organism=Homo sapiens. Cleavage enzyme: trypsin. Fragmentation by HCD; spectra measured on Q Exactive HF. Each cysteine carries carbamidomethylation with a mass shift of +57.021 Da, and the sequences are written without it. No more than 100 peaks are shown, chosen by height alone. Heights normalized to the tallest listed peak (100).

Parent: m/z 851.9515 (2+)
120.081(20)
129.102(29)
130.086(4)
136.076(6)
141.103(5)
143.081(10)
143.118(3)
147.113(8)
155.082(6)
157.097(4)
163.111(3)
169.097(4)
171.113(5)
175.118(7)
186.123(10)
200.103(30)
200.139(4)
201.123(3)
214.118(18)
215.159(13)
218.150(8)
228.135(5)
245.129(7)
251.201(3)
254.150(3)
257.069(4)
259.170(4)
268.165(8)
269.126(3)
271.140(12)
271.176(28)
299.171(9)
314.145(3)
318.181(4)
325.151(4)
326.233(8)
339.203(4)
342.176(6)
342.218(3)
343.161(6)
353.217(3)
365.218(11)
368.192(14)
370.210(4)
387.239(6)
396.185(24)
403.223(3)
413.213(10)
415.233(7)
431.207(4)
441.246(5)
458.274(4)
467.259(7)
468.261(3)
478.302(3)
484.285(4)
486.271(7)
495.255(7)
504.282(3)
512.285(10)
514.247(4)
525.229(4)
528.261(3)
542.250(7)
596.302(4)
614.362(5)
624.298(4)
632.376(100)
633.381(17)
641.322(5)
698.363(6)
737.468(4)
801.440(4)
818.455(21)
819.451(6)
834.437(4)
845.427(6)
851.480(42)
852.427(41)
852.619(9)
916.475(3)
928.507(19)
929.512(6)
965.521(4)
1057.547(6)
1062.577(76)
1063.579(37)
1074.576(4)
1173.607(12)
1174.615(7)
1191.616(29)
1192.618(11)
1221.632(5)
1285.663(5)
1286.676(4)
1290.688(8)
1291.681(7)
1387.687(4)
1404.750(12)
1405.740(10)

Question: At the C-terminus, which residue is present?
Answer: K, lysine.

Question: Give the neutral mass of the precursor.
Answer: The calculation (m/z − 1.00728) × 2 returns 1701.888 Da.

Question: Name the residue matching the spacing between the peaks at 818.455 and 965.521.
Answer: Observed 147.066, residue mass 147.068, matched to phenylalanine (F).

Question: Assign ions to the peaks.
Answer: 632.38: y(6), 1062.58: y(9), 1063.58: y(9)+i, 200.10: b(3), 129.10: y(1)-H2O, 1191.62: y(10), 271.18: a(4), 396.19: b(5)-NH3, 818.46: y(7), 120.08: imm F, 214.12: int(VN), 633.38: y(6)+i, 1173.61: y(10)-H2O, 271.14: int(GVN), 1192.62: y(10)+i, 365.22: y(3), 413.21: b(5), 512.29: b(6), 186.12: int(VN-CO), 143.08: b(2), 299.17: b(4), 218.15: y(2), 268.17: int(PGL), 147.11: y(1), 1290.69: y(11), 495.26: b(6)-NH3, 486.27: int(PGLFA), 1291.68: y(11)+i, 415.23: int(PGLF), 245.13: int(PF), 1174.62: y(10)-H2O+i, 155.08: int(PG), 819.45: y(7)+i, 342.18: int(AGVN), 698.36: int(PFWPGL), 343.16: int(NVE), 228.14: int(AGV), 641.32: b(7), 171.11: int(GL), 157.10: int(GV), 318.18: int(GLF), 965.52: y(8), 325.15: int(NVE-H2O), 370.21: int(GVNV), 484.29: a(6), 624.30: b(7)-NH3, 431.21: int(PFW), 200.14: y(2)-H2O, 130.09: y(1)-NH3, 143.12: int(GL-CO), 201.12: y(2)-NH3, 528.26: int(PFWP), 478.30: y(4)

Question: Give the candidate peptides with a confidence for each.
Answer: AAGVNVEPFWPGLFAK - confident

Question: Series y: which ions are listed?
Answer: y1, y2, y3, y4, y6, y7, y8, y9, y10 and y11.

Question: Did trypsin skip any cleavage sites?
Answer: No, none.

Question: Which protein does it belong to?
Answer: Large ribosomal subunit protein P1 (RPLP1, P05386), residues 34 to 49.

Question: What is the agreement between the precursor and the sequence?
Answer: Calc. m/z 851.9512, error +0.3 ppm.